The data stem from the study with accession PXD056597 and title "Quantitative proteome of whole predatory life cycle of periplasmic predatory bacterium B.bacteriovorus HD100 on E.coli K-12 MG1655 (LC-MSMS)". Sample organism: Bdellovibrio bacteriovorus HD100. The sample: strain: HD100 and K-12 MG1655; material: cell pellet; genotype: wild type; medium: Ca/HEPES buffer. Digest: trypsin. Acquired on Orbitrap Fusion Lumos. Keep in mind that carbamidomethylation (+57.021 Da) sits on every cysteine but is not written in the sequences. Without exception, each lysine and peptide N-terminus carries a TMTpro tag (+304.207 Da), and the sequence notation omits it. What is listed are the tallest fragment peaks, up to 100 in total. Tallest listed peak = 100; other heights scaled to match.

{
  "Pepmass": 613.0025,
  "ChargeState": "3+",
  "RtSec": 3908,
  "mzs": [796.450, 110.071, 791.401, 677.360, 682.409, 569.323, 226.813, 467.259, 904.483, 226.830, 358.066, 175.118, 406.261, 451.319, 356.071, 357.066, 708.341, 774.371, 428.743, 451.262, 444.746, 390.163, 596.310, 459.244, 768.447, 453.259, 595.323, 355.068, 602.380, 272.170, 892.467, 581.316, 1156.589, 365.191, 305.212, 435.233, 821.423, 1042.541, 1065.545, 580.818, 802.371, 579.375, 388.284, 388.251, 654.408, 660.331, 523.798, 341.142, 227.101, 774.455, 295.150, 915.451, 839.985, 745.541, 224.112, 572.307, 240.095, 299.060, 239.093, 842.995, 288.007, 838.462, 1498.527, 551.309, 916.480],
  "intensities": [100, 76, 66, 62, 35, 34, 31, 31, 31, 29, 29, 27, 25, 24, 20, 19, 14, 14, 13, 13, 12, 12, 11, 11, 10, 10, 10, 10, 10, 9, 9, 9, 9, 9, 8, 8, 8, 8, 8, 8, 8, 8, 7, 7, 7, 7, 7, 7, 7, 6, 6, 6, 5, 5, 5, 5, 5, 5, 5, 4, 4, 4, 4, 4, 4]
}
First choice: TYLNHLNPEYLR
Confidence: 99%
Other candidates: none in contention
Mods: only the fixed ones | Theoretical neutral mass: 1835.9855 Da | Mass error: +0.1 ppm | Matched intensity: 59% | Protein: Methionine--tRNA ligase (metG, Q6MMA3) | Residues: 342-353 | Observed mass: 1835.986 Da
Fragment ions: {"y1": 175.118, "y3": 451.262, "y5": 677.360, "y6": 791.401, "y7": 904.483, "b1": 406.261, "b2": 569.323, "b3": 682.409, "b4": 796.450, "b5(2+)": 467.259, "b6(2+)": 523.798, "b7(2+)": 580.818, "y5-NH3": 660.331, "y6-NH3": 774.371, "b2-H2O": 551.309, "b5-NH3": 916.480, "b7-NH3(2+)": 572.307, "a3": 654.408, "internal-PE": 227.101, "internal-NPE": 341.142, "internal-LNH": 365.191, "internal-PEY": 390.163, "imm. H": 110.071, "intact tag": 305.212, "b7(2+) iso1": 581.316}